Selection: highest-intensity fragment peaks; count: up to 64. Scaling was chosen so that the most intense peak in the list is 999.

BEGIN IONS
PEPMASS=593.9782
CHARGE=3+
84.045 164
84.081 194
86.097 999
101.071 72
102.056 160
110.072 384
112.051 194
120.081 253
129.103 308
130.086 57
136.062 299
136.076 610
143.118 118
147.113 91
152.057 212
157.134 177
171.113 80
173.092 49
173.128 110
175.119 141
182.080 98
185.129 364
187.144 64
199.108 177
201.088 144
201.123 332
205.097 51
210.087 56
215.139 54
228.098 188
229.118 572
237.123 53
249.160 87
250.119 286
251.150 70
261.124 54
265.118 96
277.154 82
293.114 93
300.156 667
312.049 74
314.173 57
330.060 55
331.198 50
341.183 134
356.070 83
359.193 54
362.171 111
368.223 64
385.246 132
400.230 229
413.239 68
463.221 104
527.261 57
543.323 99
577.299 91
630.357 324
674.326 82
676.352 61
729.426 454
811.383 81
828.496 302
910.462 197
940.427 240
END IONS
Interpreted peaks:
m/z 84.045: E-H2O immonium
m/z 86.097: L/I immonium
m/z 101.071: Q immonium
m/z 102.056: E immonium
m/z 110.072: H immonium
m/z 120.081: F immonium
m/z 175.119: y1
m/z 400.230: y3
m/z 527.261: b8^2
m/z 674.326: b5
m/z 811.383: b6
m/z 940.427: b7
Matches:
1. SRFPE(+57.02)HELIVDPQR - 0.15
2. (+57.02)-SRFPEHELIVDPQR - 0.15
3. SRFPEH(+57.02)ELIVDPQR - 0.05

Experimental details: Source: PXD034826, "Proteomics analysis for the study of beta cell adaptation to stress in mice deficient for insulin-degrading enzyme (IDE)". Sample species: Mus musculus. Sample details: strain: NOD; material: pancreatic islets. Cleavage enzyme: trypsin. Acquired on timsTOF. Where isotope peaks gave a fragment's charge, it was converted to its singly charged m/z.